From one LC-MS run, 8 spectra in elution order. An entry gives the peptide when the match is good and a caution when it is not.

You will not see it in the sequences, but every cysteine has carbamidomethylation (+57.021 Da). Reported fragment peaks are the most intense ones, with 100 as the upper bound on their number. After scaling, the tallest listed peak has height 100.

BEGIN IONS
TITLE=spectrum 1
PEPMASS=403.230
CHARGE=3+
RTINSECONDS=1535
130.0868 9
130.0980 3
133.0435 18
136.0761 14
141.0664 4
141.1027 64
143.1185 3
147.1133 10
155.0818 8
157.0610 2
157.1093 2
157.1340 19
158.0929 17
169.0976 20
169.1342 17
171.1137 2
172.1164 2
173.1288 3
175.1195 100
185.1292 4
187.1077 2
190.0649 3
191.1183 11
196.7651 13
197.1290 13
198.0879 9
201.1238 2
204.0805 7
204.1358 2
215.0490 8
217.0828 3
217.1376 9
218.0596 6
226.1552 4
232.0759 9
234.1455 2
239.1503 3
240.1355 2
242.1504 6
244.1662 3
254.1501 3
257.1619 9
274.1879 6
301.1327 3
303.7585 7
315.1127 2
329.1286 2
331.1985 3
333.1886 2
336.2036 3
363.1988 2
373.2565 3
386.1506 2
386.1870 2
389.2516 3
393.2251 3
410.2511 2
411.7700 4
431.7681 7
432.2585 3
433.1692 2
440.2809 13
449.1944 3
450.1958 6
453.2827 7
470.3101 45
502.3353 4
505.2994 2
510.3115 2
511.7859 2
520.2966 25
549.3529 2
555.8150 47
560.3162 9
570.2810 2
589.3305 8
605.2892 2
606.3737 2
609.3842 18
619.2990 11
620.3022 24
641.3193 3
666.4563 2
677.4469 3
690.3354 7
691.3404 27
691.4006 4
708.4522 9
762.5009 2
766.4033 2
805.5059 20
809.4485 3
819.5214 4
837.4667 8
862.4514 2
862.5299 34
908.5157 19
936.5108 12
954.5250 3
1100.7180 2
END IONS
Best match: PACGPVRPVVR, probability 99%
Protein's organism: Equus caballus
Observed mass: 1206.668 Da
Assignments: 133.0435 -> Imm-C(cam), 141.1027 -> a_2, 155.0818 -> int(GP), 157.1093 -> y_1-H2O, 158.0929 -> y_1-NH3, 169.0976 -> b_2, 169.1342 -> int(PV-CO), 175.1195 -> y_1, 190.0649 -> int(CG-CO), 197.1290 -> int(PV), 204.0805 -> int(AC-CO), 218.0596 -> int(CG), 232.0759 -> int(AC), 254.1501 -> int(GPV), 257.1619 -> y_2-NH3, 274.1879 -> y_2, 301.1327 -> a_3, 315.1127 -> int(CGP), 329.1286 -> b_3, 373.2565 -> y_3, 386.1506 -> b_4, 410.2511 -> int(GPVR), 411.7700 -> y_7++, 431.7681 -> y_8-NH3++, 440.2809 -> y_8++, 453.2827 -> y_4-NH3, 470.3101 -> y_4, 511.7859 -> y_9-NH3++, 520.2966 -> y_9++, 549.3529 -> int(PVRPV), 555.8150 -> y_10++, 609.3842 -> y_5-NH3, 708.4522 -> y_6-NH3, 805.5059 -> y_7-NH3, 862.5299 -> y_8-NH3

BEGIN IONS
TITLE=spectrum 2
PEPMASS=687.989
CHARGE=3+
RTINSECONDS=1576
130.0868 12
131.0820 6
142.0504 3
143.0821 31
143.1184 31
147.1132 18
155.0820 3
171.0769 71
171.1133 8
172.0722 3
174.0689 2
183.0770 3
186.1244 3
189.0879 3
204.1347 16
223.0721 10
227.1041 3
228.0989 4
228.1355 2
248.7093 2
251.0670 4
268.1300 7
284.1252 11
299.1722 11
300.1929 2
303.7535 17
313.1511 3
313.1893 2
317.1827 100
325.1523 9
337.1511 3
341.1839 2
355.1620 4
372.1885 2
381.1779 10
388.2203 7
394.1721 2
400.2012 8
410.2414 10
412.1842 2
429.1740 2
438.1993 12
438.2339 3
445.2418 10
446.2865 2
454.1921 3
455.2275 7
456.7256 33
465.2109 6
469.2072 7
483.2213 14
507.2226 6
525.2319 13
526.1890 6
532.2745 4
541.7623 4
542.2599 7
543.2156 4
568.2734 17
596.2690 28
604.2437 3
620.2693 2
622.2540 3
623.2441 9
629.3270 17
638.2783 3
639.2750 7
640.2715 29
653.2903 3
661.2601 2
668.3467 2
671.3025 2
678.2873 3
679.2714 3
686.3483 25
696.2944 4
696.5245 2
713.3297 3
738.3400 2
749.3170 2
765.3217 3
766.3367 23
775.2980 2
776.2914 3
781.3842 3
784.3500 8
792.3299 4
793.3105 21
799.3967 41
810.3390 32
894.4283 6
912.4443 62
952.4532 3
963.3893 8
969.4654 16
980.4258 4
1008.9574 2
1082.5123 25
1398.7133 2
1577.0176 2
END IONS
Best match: GLP[+15.9949]GPP[+15.9949]GSNGNP[+15.9949]GP[+15.9949]P[+15.9949]GPSGAP[+15.9949]GK, probability 75%; or another sequence or form, probability 25%
Observed mass: 2060.945 Da
Assignments: 130.0868 -> y_1-NH3, 143.0821 -> int(P[+15.9949]G-CO), 143.1184 -> a_2, 147.1132 -> y_1, 155.0820 -> int(GP), 171.0769 -> int(P[+15.9949]G), 171.1133 -> b_2, 172.0722 -> int(NG), 186.1244 -> y_2-H2O, 204.1347 -> y_2, 227.1041 -> int(P[+15.9949]P[+15.9949]), 228.0989 -> int(NP[+15.9949]), 268.1300 -> int(P[+15.9949]GP), 284.1252 -> int(P[+15.9949]GP[+15.9949]), 299.1722 -> y_3-H2O, 313.1511 -> int(PSGA), 313.1893 -> a_4, 317.1827 -> y_3, 325.1523 -> int(GPP[+15.9949]G), 341.1839 -> b_4, 355.1620 -> int(PP[+15.9949]GS), 381.1779 -> int(P[+15.9949]GPP[+15.9949]), 388.2203 -> y_4, 400.2012 -> y_9++, 410.2414 -> a_5, 412.1842 -> int(P[+15.9949]GPSG), 429.1740 -> int(P[+15.9949]GSNG), 438.1993 -> int(P[+15.9949]GPP[+15.9949]G), 438.2339 -> b_5, 445.2418 -> y_5, 454.1921 -> int(P[+15.9949]GP[+15.9949]P[+15.9949]G), 456.7256 -> y_10++, 469.2072 -> int(PP[+15.9949]GSN), 483.2213 -> int(P[+15.9949]GPSGA), 525.2319 -> int(P[+15.9949]GPP[+15.9949]GS), 532.2745 -> y_6, 541.7623 -> y_12++, 543.2156 -> int(P[+15.9949]GSNGN), 629.3270 -> y_7, 686.3483 -> y_8, 781.3842 -> y_9-H2O, 799.3967 -> y_9, 894.4283 -> y_10-H2O, 912.4443 -> y_10, 969.4654 -> y_11, 1082.5123 -> y_12

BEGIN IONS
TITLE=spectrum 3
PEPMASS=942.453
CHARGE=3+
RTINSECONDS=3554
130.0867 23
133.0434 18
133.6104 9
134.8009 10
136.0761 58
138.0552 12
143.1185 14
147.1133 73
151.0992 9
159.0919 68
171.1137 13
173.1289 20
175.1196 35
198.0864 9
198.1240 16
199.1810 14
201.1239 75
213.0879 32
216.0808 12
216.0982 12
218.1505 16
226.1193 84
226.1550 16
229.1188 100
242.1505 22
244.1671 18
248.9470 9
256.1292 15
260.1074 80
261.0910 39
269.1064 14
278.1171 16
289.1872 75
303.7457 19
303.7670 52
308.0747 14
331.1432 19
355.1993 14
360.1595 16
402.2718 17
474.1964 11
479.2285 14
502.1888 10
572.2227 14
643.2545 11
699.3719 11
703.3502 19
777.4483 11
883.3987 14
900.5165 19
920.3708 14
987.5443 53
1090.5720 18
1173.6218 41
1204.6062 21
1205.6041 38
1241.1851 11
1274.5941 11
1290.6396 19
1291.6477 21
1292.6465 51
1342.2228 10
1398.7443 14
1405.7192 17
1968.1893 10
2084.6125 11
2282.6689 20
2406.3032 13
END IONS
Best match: VEMFFKDDANNDPQWSQEQLIAAK selected as M+1, probability 85%; or another sequence or form, probability 15%
Observed mass: 2824.337 Da (M+1 peak)
Assignments: 130.0867 -> y_1-NH3, 147.1133 -> y_1, 159.0919 -> Imm-W, 201.1239 -> a_2, 218.1505 -> y_2, 229.1188 -> b_2, 289.1872 -> y_3, 360.1595 -> b_3, 402.2718 -> y_4, 900.5165 -> y_8, 987.5443 -> y_9, 1173.6218 -> y_10, 1398.7443 -> y_12

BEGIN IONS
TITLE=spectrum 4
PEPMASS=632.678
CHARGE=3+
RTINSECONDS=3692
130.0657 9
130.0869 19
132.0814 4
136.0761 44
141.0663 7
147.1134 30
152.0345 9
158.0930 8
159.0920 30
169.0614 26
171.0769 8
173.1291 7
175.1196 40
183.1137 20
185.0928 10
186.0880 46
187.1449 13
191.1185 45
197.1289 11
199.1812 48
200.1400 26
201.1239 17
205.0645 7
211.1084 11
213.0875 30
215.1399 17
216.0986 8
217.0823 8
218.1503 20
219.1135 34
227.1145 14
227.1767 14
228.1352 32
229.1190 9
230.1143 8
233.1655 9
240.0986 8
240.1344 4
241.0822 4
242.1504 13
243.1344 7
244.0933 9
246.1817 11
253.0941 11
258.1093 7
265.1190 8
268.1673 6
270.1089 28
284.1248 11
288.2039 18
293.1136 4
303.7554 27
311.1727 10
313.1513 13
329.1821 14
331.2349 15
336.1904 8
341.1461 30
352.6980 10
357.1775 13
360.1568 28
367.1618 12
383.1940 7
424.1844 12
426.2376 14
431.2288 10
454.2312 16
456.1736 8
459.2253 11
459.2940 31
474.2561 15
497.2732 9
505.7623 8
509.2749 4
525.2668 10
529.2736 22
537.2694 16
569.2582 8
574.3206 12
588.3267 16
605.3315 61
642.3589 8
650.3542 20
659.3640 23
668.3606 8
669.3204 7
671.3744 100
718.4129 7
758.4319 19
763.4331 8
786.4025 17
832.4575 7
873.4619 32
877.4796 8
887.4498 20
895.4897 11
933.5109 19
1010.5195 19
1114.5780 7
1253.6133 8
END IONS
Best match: LLGPDATINLTDPDGALAK selected as M+1, probability 99%
Observed mass: 1895.012 Da (M+1 peak)
Assignments: 130.0869 -> y_1-NH3, 147.1134 -> y_1, 199.1812 -> a_2, 200.1400 -> y_2-H2O, 201.1239 -> y_2-NH3, 218.1503 -> y_2, 227.1767 -> b_2, 242.1504 -> int(GAL), 244.0933 -> int(DGA), 268.1673 -> int(LGP), 270.1089 -> int(GPD), 284.1248 -> int(PDA), 311.1727 -> int(TIN-H2O), 329.1821 -> int(TIN), 331.2349 -> y_3, 336.1904 -> y_7++, 341.1461 -> int(GPDA), 357.1775 -> int(DGAL), 383.1940 -> int(LGPD), 454.2312 -> int(PDGAL), 459.2940 -> y_5, 525.2668 -> int(PDGALA), 574.3206 -> y_6, 605.3315 -> y_12-H2O++, 650.3542 -> b_7-H2O, 668.3606 -> b_7, 671.3744 -> y_7, 763.4331 -> b_8-H2O, 786.4025 -> y_8, 877.4796 -> b_9-H2O, 887.4498 -> y_9, 895.4897 -> b_9, 1114.5780 -> y_11

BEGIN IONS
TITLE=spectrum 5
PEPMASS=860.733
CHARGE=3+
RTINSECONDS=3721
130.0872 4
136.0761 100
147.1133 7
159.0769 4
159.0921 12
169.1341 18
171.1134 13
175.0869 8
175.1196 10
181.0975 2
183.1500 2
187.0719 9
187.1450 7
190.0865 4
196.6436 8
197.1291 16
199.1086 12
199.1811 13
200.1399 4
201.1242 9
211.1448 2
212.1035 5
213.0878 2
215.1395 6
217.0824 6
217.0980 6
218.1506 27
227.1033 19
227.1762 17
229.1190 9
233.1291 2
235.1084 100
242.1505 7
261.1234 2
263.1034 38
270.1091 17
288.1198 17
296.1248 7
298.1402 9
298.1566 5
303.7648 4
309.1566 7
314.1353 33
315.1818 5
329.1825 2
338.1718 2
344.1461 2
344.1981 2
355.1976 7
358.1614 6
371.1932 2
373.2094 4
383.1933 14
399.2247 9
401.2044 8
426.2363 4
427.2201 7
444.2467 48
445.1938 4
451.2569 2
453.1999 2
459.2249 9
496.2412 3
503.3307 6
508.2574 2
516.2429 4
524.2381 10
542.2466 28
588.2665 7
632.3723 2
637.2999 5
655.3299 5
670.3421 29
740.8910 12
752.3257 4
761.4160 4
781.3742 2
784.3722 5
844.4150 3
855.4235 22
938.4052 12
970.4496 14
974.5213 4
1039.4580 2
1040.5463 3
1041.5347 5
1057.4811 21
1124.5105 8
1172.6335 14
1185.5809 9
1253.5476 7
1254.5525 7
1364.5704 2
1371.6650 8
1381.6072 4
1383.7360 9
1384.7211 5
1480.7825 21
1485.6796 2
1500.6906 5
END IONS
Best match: DFYPTDIDIEWKSN[+0.9840]GQPEPEAK, probability 99%
Protein's organism: Equus caballus
Observed mass: 2579.177 Da
Assignments: 130.0872 -> y_1-NH3, 136.0761 -> Imm-Y, 147.1133 -> y_1, 159.0921 -> Imm-W, 171.1134 -> int(PT-CO), 181.0975 -> int(PT-H2O), 199.1086 -> int(PT), 200.1399 -> y_2-H2O, 201.1242 -> y_2-NH3, 217.0824 -> int(TD), 218.1506 -> y_2, 227.1033 -> int(PE), 229.1190 -> int(DI), 233.1291 -> int(YP-CO), 235.1084 -> a_2, 261.1234 -> int(YP), 263.1034 -> b_2, 296.1248 -> int(PTD-H2O), 298.1402 -> int(PEA), 314.1353 -> int(PTD), 315.1818 -> int(WK), 329.1825 -> y_3-H2O, 344.1461 -> int(DID), 358.1614 -> int(DIE), 426.2363 -> y_4-H2O, 427.2201 -> y_4-NH3, 444.2467 -> y_4, 445.1938 -> int(TDID), 453.1999 -> int(PEPE), 524.2381 -> int(PEPEA), 542.2466 -> int(PTDID), 655.3299 -> int(PTDIDI), 670.3421 -> y_6, 781.3742 -> y_7-NH3, 855.4235 -> y_8, 970.4496 -> y_9, 1057.4811 -> y_10, 1185.5809 -> y_11, 1371.6650 -> y_12, 1500.6906 -> y_13

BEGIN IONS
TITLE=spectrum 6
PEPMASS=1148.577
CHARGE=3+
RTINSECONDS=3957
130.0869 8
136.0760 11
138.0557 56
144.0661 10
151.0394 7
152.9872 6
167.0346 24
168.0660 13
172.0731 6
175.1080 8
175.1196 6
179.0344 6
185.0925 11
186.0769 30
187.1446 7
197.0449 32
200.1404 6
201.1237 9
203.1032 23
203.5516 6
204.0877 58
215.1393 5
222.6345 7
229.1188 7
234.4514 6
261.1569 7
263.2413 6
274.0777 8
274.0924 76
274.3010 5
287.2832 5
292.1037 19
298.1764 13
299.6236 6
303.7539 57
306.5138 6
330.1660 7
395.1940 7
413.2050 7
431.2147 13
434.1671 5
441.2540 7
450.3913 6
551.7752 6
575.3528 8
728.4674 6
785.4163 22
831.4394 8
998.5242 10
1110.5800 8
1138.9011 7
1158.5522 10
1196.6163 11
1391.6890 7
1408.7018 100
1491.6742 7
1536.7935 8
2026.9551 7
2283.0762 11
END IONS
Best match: TTIDLTQDENQYSIGNLKPDTEYEVSLISR selected as M+1, probability 55%; or another sequence or form, probability 45%
Observed mass: 3442.709 Da (M+1 peak)
Assignments: 136.0760 -> Imm-Y, 175.1080 -> a_2, 175.1196 -> y_1, 185.0925 -> b_2-H2O, 203.1032 -> b_2, 298.1764 -> b_3-H2O, 330.1660 -> int(TID), 413.2050 -> b_4-H2O, 431.2147 -> b_4, 575.3528 -> y_5, 1196.6163 -> y_10, 1408.7018 -> y_12, 1491.6742 -> b_13-H2O, 1536.7935 -> y_13

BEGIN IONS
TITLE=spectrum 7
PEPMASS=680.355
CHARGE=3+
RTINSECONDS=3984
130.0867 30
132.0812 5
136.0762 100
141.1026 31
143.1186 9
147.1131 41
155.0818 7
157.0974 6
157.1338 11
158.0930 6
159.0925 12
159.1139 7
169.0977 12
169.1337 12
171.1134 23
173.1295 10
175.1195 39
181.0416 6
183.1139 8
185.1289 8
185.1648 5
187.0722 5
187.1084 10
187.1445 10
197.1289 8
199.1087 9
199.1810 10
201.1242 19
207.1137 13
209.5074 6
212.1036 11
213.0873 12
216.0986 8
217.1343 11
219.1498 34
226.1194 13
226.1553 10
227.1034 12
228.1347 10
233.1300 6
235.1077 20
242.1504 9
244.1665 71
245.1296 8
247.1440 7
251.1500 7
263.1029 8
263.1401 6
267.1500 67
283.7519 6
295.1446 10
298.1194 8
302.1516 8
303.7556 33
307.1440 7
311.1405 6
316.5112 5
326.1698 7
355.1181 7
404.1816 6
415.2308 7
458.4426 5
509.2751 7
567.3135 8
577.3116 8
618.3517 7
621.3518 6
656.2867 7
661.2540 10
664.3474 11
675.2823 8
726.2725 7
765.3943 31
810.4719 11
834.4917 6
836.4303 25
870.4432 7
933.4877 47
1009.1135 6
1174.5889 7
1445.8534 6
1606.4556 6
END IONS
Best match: FVNPFGLASATPATSASMIR selected as M+1, probability 85%; or another sequence or form, probability 15%
Protein's organism: Equus caballus
Observed mass: 2038.043 Da (M+1 peak)
Assignments: 158.0930 -> y_1-NH3, 175.1195 -> y_1, 219.1498 -> a_2, 245.1296 -> y_4-NH3++, 247.1440 -> b_2, 577.3116 -> y_5, 664.3474 -> y_6, 765.3943 -> y_7, 836.4303 -> y_8, 933.4877 -> b_9, 1174.5889 -> y_12-H2O

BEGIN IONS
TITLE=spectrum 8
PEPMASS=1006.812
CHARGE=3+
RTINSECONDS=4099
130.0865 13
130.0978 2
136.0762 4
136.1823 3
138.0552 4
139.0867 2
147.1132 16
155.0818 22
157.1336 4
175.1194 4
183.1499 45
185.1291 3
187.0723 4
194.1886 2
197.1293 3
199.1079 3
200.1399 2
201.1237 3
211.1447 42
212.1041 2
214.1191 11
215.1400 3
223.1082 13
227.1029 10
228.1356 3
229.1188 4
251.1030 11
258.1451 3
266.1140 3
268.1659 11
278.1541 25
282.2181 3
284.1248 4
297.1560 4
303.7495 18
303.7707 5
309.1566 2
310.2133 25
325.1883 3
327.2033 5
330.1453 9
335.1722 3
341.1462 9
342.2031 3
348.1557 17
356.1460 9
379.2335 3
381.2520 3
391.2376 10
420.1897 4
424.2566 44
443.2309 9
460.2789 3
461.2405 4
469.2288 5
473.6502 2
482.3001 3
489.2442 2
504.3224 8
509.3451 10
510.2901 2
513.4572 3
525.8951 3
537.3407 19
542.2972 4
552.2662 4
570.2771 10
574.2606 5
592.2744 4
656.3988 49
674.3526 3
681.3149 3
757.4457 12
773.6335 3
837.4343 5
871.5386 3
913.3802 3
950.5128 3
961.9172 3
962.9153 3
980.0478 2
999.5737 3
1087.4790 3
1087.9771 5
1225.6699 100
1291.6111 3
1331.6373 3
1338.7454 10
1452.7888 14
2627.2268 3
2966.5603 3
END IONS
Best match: KFCNMRNLSHTECNEVLEGYIFQK selected as M+1, probability 35%; or AESGLGEPELQGYSAYSVSACRLRCEK selected as M+1, probability 15%; or another sequence or form, probability 50%
Observed mass: 3017.414 Da (M+1 peak)
Assignments (best match): 130.0865 -> y_1-NH3, 136.0762 -> Imm-Y, 147.1132 -> y_1, 258.1451 -> y_2-NH3, 268.1659 -> y_4++, 341.1462 -> b_5++, 1291.6111 -> y_21++

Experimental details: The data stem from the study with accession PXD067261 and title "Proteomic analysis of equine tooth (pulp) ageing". The specimen is from Equus caballus. Sample details: material: dental pulp of cheek tooth; extract: guanidine hydrochloride extract. Digestion protease: trypsin. Mass spectrometer used: Q Exactive HF.